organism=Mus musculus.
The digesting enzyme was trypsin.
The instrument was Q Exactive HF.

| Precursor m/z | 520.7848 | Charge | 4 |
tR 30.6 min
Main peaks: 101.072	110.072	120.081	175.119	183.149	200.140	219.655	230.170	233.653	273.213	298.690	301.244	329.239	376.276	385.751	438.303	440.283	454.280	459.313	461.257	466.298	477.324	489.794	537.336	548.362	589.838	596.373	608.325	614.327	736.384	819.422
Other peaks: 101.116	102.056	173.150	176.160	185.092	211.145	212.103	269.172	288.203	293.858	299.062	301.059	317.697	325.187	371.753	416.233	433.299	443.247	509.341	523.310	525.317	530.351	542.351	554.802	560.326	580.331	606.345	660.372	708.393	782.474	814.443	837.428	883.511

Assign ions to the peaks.
imm(E) = 102.06 | imm(H) = 110.07 | intact tag = 230.17 | b2++ = 233.65 | b3++ = 269.17 | a1 = 301.24 | b4++ = 317.70 | internal PIN = 325.19 | b1 = 329.24 | y1 = 376.28 | a2 = 438.30 | y2-CH4SO = 459.31 | b2 = 466.30 | a3 = 509.34 | y2 = 523.31 | b3 = 537.34 | y3-CH4SO = 596.37 | y3 = 660.37 | y5-CH4SO = 782.47

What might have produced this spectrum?
(tmt)-VHAPPINM(ox)ESVHM(ox)K(tmt) [99%]

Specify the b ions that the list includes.
b1, b2, b3 and b4.

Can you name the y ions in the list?
y1, y2 and y3.

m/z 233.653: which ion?
m/z 233.653 is b2++: the first 2 residues (VH), charge 2+.